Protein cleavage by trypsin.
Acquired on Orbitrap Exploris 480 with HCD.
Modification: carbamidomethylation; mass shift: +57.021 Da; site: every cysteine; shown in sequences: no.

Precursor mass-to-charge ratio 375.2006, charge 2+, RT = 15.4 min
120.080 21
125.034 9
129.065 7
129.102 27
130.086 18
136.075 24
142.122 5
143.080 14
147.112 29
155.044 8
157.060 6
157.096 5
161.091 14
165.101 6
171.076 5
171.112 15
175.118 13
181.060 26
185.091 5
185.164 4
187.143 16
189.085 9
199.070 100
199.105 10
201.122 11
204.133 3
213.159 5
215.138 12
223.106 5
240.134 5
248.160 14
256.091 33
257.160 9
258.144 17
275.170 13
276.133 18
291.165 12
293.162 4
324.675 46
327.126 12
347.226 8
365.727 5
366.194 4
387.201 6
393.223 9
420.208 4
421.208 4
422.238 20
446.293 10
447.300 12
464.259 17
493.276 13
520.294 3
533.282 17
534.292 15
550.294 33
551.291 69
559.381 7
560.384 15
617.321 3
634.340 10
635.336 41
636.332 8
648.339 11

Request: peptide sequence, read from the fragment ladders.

Precursor: m/z 375.2006; charge: 2+; neutral mass: 748.387 Da.

y series, reading in from the C-terminus, initial value water plus a proton (19.018):
y1 175.118: +156.100 = R
y3 393.223: +218.105 = a gap, perhaps A + F
y4 464.259: +71.036 = A
y5 551.291: +87.032 = S
y6 648.339: +97.048 = P
Last y ion to MH+: 101.05 = T

Result: TPSA<gap 218.105>R, incomplete where a mass is shown.

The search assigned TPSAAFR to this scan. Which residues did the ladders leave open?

- AF: calculated 218.106, observed 218.105
Whole peptide: calculated 748.387 Da, measured 748.387.

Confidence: fairly high
Peak assignments: 175.118 [y1]; 393.223 [y3]; 464.259 [y4]; 551.291 [y5]; 648.339 [y6]; 324.675 [y6^2+]; 199.105 [b2]; 533.282 [y5-18]; 171.112 [a2]; 258.144 [a3]; 366.194 [precursor-18^2+]; 120.080 [imm. F]